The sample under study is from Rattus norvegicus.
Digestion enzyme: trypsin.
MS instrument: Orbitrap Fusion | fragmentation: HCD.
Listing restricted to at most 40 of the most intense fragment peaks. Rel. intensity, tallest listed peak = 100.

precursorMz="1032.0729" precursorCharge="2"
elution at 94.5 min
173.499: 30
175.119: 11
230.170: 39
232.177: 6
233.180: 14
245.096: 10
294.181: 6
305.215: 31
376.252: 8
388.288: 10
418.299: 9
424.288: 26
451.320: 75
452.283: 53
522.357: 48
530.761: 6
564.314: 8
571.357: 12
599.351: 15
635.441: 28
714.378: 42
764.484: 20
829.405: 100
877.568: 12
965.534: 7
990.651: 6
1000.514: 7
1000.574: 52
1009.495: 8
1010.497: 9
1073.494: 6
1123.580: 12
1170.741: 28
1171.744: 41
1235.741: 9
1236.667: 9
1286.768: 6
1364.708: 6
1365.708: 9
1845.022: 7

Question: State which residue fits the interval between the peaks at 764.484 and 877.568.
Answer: The step is 113.084; leucine or isoleucine (L/I) has residue mass 113.084 and matches it.

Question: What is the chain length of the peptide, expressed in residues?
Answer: Peptide length = 12 residues.

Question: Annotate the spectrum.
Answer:
451.32: y1
522.36: y2
635.44: y3
764.48: y4
877.57: y5
990.65: y6
452.28: b1
599.35: b2
714.38: b3
829.41: b4
1073.49: b6
1170.74: y8-CH4SO
1009.50: b6-CH4SO
1364.71: b9-CH4SO
424.29: a1
571.36: a2
245.10: internal PM(ox)
305.22: intact tag
1010.50: b6-CH4SO 13C
1171.74: y8-CH4SO 13C
1365.71: b9-CH4SO 13C

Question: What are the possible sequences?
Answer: (tmtpro)-FFDDPM(ox)LLELAK(tmtpro) 0.99

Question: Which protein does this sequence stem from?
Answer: 116 kDa U5 small nuclear ribonucleoprotein component (Eftud2, F1LM66), residues 949 to 960.

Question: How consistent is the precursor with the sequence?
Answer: Compared with the calculated m/z (1032.0726), the error amounts to +0.3 ppm.

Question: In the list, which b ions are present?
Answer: b1, b2, b3, b4 and b6.